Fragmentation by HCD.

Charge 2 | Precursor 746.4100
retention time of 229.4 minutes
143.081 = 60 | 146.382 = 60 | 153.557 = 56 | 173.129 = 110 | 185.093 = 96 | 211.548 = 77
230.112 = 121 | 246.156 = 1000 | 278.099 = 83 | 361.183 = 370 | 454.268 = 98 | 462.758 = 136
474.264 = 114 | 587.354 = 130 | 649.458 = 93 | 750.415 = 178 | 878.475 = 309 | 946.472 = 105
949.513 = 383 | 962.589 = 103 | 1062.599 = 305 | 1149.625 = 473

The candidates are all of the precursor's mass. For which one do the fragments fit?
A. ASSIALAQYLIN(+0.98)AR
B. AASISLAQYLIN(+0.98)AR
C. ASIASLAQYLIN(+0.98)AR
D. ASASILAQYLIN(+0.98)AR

B

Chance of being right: 99%
Peak assignments: y2 = 246.156 | y3 = 361.183 | y4 = 474.264 | y5 = 587.354 | y6 = 750.415 | y7 = 878.475 | y8 = 949.513 | y9 = 1062.599 | y10 = 1149.625 | b2 = 143.081 | b3 = 230.112